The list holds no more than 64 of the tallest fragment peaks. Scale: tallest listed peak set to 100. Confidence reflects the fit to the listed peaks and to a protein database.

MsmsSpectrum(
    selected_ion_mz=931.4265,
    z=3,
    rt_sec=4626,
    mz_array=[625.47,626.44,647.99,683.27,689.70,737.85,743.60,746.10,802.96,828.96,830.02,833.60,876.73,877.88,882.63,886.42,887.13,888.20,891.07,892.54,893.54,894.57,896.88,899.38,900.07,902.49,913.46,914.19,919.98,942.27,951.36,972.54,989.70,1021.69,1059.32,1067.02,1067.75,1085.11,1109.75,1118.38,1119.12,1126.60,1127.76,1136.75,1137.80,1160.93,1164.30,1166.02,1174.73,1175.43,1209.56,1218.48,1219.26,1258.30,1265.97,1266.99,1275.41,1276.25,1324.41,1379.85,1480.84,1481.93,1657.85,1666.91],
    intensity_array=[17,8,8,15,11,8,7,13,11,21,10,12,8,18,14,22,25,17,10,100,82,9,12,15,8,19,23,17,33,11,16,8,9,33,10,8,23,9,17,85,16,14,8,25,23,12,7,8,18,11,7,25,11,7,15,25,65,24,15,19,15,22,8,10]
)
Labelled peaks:
- y5, 625.47
- y8, 892.54
- y9, 1021.69
- y10, 1136.75
- y12, 1379.85
- y13, 1480.84
- y14, 1666.91
- y18(2+), 1067.75
- y19(2+), 1118.38
- y19(3+), 746.10
- y20(2+), 1174.73
- y21(2+), 1218.48
- y22(2+), 1275.41
- b9, 989.70
- b10, 1126.60
- b14(2+), 828.96
- b15(2+), 886.42
- b16(2+), 951.36
- b9-17, 972.54
- b16-18(2+), 942.27
- b20-18(2+), 1119.12
- b8 or y15(2+), 902.49
- y5 iso1, 626.44
- b10 iso1, 1127.76
- y10 iso1, 1137.80
Candidate: DKNSITNESHWTNEDEPGLSVYEK, secure
PTMs: none; Chemical formula: C119H178N32O46; Monoisotopic mass: 2791.2573 Da; Precursor error: +0.1 ppm; Intensity explained: 51%; Backbone bonds with an ion: 13 of 23; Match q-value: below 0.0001; Protein: Oxidoreductase family protein (NWMN_0321, A0A0H3K658); Position in protein: 135-158

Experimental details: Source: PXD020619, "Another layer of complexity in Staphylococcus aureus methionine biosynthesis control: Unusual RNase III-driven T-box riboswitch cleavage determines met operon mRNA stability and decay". Taxon: Staphylococcus aureus subsp. aureus str. Newman. Protease for the digest: trypsin. Fragmentation used: CID. MS2 resolution: low (0.5 m/z tolerance).